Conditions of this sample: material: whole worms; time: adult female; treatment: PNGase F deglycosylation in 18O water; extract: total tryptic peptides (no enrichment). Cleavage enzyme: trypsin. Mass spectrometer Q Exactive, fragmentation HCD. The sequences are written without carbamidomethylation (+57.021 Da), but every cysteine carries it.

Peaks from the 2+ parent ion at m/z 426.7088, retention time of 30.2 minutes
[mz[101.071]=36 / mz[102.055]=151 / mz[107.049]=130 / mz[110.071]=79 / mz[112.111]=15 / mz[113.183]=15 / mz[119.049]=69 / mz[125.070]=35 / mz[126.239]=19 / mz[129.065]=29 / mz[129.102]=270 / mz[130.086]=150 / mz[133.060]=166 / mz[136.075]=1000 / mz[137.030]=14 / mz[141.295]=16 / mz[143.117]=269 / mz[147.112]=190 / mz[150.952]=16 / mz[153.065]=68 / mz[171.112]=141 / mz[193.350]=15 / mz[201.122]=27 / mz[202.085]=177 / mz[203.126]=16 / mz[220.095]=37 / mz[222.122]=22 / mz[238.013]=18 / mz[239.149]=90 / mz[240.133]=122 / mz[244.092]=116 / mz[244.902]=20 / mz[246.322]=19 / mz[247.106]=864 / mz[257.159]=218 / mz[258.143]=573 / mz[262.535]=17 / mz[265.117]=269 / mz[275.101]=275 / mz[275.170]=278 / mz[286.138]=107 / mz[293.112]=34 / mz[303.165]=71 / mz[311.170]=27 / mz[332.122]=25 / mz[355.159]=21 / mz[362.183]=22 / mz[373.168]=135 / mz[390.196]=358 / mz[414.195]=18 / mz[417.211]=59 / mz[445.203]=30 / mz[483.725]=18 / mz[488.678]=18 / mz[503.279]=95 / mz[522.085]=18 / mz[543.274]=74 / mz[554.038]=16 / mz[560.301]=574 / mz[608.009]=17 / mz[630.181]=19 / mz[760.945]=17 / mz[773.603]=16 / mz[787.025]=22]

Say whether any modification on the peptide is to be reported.
Modifications to report: none.

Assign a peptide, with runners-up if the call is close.
EYGLDQK
Probability correct: 0.99

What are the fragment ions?
101.071 imm. Q, 102.055 a1, 129.102 y1-H2O, 130.086 y1-NH3, 136.075 imm. Y, 143.117 int. GL-CO, 147.112 y1, 171.112 int. GL, 244.092 int. DQ, 257.159 y2-H2O, 258.143 y2-NH3, 265.117 a2, 275.101 b2-H2O, 275.170 y2, 286.138 int. GLD, 293.112 b2, 332.122 b3-H2O, 362.183 y6^2+, 373.168 y3-NH3, 390.196 y3, 414.195 int. GLDQ, 445.203 b4-H2O, 503.279 y4, 543.274 y5-NH3, 560.301 y5

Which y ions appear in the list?
y1, y2, y3, y4, y5 and y6.

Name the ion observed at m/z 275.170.
m/z: 275.170 | Ion: y2 | Description: the last 2 residues (QK), charge 1+

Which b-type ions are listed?
b2.